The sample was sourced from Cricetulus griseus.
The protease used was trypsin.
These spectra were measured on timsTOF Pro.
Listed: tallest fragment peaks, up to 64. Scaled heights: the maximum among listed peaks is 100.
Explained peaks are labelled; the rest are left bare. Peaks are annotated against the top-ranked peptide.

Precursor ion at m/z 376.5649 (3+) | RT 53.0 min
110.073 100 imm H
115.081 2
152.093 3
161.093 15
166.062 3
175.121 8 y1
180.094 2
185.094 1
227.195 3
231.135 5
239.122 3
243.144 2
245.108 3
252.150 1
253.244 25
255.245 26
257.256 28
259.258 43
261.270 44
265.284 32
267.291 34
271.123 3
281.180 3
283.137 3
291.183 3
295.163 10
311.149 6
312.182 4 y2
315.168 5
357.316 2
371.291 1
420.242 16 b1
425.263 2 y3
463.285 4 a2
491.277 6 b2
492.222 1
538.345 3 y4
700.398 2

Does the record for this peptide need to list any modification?
Yes, a TMTpro tag on the N-terminus.

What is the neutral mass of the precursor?
1126.673 Da. Working: subtract the proton mass 1.00728 from the m/z, then multiply by 3.

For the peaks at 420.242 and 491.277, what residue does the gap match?
A difference of 71.035 is observed; it matches alanine (A), residue mass 71.037.

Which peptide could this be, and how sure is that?
(+304.21)-DAVIIHR [very high, 98%]

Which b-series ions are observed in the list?
b1 and b2.

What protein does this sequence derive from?
DENN domain-containing protein 3 (A0A8C2LQE6), residues 765 to 771 (not unique: other genes encoding it, 2).

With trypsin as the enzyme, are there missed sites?
None were missed.